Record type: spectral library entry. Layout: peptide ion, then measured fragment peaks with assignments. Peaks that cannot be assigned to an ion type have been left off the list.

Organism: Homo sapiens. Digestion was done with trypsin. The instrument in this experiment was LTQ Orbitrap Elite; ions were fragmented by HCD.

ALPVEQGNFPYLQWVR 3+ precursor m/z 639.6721
120.081   999 [F immonium]; 961.525   752 [y7];
701.406   387 [y5]; 864.470   358 [y6];
157.133   313 [a2]; 588.328   243 [y4];
169.133   203 [internal-PV-CO]; 625.290   199 [internal-PVEQGN];
460.264   164 [y3]; 326.169   130 [internal-PVE];
175.118   126 [y1]; 454.228   120 [internal-PVEQ];
186.087   115 [internal-QG]; 481.263   111 [y7++];
261.122   111 [internal-PY]; 158.092   103 [y1-NH3];
197.128   100 [internal-PV]; 136.075   85 [Y immonium];
185.127   78 [b2]; 315.131   76 [internal-EQG];
511.245   69 [internal-PVEQG]; 1279.655   62 [y10]
Certainty: almost certain

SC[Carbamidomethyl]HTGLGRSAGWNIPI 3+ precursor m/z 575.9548
229.155   999 [y2]; 692.812   318 [b13++];
684.306   93 [b13-NH3++]; 683.806   91 [b13-H2O++];
159.092   78 [W immonium]; 1384.624   76 [b13];
385.129   75 [b3]; 635.793   75 [b12++];
542.752   71 [b11++]; 486.177   55 [b4];
239.113   34 [internal-HT]; 628.285   34 [a6];
248.070   28 [b2]; 656.279   28 [b6];
749.862   27 [b14++ M+1]; 749.355   24 [b14++];
1084.503   24 [b11]; 1270.570   24 [b12];
367.116   23 [b3-H2O]; 626.787   15 [b12-H2O++];
533.744   14 [b11-H2O++]; 1027.480   14 [b10];
220.074   13 [a2]; 869.406   11 [b8];
301.131   11 [internal-WN]; 244.109   10 [internal-GW]
Certainty: almost certain

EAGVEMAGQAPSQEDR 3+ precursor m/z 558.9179
731.332   999 [y6]; 634.274   285 [y5];
175.119   238 [y1]; 366.169   222 [y6++];
802.373   189 [y7]; 468.206   118 [b5-H2O];
599.247   106 [b6-H2O]; 339.165   95 [b4-H2O];
290.145   91 [y2]; 183.076   83 [b2-H2O];
547.243   80 [y4]; 714.312   80 [y6-NH3];
987.441   80 [y9]; 173.092   72 [a2];
688.295   72 [b7]; 257.122   67 [internal-AGQ];
617.255   65 [b6]; 486.216   59 [b5];
357.170   57 [b4]; 713.323   49 [y6-H2O];
745.320   47 [b8]; 201.087   44 [b2];
419.187   42 [y3]; 670.290   41 [b7-H2O];
401.691   39 [y7++]; 616.267   38 [y5-H2O];
557.221   38 [internal-PSQED]; 158.092   38 [y1-NH3];
329.181   37 [a4]; 228.131   34 [internal-AGV];
456.715   33 [y8-H2O++]; 1058.474   33 [y10];
258.106   29 [b3]
Certainty: almost certain

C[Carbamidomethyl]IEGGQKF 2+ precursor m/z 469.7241
246.127   999 [a2]; 665.326   237 [y6];
133.043   163 [a1]; 294.181   152 [y2];
240.134   125 [y4++]; 120.081   120 [F immonium];
274.122   119 [b2]; 536.282   115 [y5];
647.312   96 [y6-H2O]; 243.108   83 [internal-GGQ];
166.086   64 [y1]; 372.151   51 [internal-EGGQ];
186.087   40 [internal-GQ]; 519.255   31 [y5-NH3];
403.164   25 [b3]; 277.154   24 [y2-NH3];
187.071   22 [internal-EG]; 460.720   22 [prec-H2O++];
479.262   21 [y4]; 405.216   20 [y3-NH3];
257.160   20 [internal-QK]; 169.061   17 [internal-EG-H2O];
215.138   17 [internal-IE-CO]; 225.123   16 [internal-IE-H2O];
385.153   15 [b3-H2O]; 243.135   14 [internal-IE]
Certainty: highly likely